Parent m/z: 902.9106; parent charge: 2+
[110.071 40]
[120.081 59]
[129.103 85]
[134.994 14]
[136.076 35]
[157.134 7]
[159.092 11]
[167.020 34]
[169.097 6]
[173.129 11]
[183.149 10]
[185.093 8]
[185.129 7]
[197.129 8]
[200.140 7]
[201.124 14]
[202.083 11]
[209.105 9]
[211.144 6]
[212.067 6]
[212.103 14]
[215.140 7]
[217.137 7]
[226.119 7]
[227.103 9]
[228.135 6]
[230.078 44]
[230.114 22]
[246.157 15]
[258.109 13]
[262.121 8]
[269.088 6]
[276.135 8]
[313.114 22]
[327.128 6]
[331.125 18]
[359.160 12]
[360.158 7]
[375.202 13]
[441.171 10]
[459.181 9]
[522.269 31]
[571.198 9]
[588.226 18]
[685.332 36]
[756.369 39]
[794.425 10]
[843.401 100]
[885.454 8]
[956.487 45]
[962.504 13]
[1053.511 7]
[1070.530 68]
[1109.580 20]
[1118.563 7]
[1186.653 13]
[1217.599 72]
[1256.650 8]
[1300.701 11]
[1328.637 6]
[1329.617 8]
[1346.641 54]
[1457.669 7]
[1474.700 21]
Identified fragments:
246.16	y2
375.20	y3
522.27	y4
685.33	y5
756.37	y6
843.40	y7
956.49	y8
1070.53	y9
1217.60	y10
1346.64	y11
1474.70	y12
230.08	b2
331.13	b3
459.18	b4
588.23	b5
1053.51	y9-NH3
1328.64	y11-H2O
1329.62	y11-NH3
1457.67	y12-NH3
212.07	b2-H2O
313.11	b3-H2O
441.17	b4-H2O
571.20	b5-NH3
202.08	a2
173.13	internal LS-CO
200.14	internal NL-CO
201.12	internal LS
212.10	internal TQ-H2O
228.14	internal NL
230.11	internal TQ
258.11	internal QE
262.12	internal FN
359.16	internal TQE
120.08	imm F
136.08	imm Y
Peptide matches:
- NDTQEFNLSAYFERA	very strong, 99%
Mods: none | Elemental formula: C79H113N21O28 | Error: +0.1 ppm | Intensity explained: 69% | Cleavages seen: 12 of 14 | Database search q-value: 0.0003 | Protein match: Dual specificity protein phosphatase 3 (DUSP3, P51452) | Location: 91-105 | Taxon: Homo sapiens | Measured neutral mass: 1803.807 Da

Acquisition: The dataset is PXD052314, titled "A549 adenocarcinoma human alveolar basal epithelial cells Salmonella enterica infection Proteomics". Species listed for the study: Escherichia coli and Homo sapiens. The sample: strain: A549; material: cells. No protease was added before measurement. Data were collected with HCD fragmentation on Orbitrap Exploris 480.